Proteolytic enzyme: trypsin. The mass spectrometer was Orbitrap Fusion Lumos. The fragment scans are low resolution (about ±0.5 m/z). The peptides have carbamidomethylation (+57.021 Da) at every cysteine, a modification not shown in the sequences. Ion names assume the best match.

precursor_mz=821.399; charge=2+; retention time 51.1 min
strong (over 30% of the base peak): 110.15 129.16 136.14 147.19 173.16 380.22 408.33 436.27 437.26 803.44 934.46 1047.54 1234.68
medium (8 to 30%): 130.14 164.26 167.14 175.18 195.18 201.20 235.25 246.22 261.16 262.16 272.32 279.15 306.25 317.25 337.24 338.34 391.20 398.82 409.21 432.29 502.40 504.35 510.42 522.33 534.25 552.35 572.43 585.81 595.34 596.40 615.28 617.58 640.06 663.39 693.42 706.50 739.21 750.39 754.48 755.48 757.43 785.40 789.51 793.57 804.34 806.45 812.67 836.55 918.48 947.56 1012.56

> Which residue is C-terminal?
K, that is, lysine.

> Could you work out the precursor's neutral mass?
Mass (neutral) 1640.783 Da, computed as (m/z − 1.00728) × 2.

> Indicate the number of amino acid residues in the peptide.
17 residues.

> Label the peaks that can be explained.
110.15  imm. H
129.16  y1-H2O
136.14  imm. Y
147.19  y1
246.22  y2
317.25  y3
380.22  a5
408.33  b5
409.21  b5 13C
432.29  y4
534.25  a7
595.34  y5
596.40  y5 13C
663.39  a8 or b14²⁺
750.39  y15²⁺
806.45  b9
812.67  parent-H2O²⁺
836.55  y8
934.46  b11
1047.54  b12
1234.68  y12

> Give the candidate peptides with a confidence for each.
AAAGHPGEDAGLYDAVK
Conf.: 99%

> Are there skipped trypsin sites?
It has none.